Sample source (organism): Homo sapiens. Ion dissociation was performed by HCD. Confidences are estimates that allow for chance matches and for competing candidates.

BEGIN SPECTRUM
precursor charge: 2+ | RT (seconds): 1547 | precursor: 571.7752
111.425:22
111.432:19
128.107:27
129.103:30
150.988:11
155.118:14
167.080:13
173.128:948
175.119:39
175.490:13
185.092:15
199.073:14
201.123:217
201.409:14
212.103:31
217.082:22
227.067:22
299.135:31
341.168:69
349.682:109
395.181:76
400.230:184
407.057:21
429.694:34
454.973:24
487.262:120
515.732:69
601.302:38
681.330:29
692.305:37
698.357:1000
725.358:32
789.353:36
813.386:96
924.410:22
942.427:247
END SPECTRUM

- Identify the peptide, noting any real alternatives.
  SIEDPNSPAGR
Confidence: very high, 99%

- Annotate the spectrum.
  175.12 y1
400.23 y4
487.26 y5
601.30 y6
698.36 y7
349.68 y7++
813.39 y8
942.43 y9
201.12 b2
681.33 y7-NH3
341.17 y7-NH3++
924.41 y9-H2O
173.13 a2
167.08 int(SP-H2O)
185.09 int(SP)
212.10 int(PN)
299.14 int(PNS)

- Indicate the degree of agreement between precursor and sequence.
  Calculated m/z: 571.7755; error: -0.5 ppm.

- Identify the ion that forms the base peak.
  The ion at m/z 698.357 is y7, corresponding to the last 7 residues (PNSPAGR), charge 1+.

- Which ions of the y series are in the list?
  y1, y4, y5, y6, y7, y8 and y9.

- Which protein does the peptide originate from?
  Protein Hook homolog 3 (HOOK3, Q86VS8), residues 232 to 242.